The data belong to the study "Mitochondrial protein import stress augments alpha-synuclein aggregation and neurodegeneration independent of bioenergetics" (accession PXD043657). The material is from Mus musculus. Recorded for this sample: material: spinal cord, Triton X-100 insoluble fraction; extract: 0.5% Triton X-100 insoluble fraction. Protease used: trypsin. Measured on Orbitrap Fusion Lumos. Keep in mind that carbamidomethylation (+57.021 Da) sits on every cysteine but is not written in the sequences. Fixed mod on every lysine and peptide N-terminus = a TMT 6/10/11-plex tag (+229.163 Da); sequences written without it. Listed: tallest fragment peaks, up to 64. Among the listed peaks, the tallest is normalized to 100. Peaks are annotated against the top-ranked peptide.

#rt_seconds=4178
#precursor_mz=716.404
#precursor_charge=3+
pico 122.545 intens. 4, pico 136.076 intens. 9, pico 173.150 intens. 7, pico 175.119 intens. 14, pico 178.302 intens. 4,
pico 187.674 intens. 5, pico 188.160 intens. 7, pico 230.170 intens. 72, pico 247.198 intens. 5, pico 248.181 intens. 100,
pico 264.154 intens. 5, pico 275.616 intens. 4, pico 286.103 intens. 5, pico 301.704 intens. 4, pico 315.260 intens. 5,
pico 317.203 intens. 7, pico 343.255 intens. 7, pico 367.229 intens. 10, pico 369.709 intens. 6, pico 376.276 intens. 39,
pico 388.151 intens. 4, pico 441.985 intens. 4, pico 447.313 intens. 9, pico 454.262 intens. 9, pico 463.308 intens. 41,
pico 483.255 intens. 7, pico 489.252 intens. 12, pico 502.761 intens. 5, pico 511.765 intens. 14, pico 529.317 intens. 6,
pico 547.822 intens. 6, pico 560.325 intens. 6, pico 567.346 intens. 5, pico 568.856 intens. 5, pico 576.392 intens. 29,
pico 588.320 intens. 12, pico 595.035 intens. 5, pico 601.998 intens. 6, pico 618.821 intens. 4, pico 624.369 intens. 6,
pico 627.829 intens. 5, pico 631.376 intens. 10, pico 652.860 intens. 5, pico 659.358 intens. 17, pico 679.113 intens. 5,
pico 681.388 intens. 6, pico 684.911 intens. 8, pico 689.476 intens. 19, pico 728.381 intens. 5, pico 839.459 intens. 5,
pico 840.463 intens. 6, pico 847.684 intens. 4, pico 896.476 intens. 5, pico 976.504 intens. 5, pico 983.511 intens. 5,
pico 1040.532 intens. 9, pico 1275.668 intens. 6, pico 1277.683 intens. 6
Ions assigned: 230.170 (tag ion); 367.229 (b1); 369.709 (b6 2+); 376.276 (y1); 454.262 (b2); 463.308 (y2); 483.255 (b9-H2O 2+); 511.765 (b10-H2O 2+); 567.346 (b3); 576.392 (y3); 624.369 (b4); 681.388 (b5); 689.476 (y4); 839.459 (b7); 896.476 (b8); 983.511 (b9); 1040.532 (b10)
Assignment: HSLGGGTGSGM[Oxidation]GTLLISK
Estimated confidence: 99%
Modified residues: oxidation on M11; Backbone bonds with an ion: 14 of 17; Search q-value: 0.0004; Measured neutral mass: 2146.190 Da; Order not shown by the fragments: M11-L14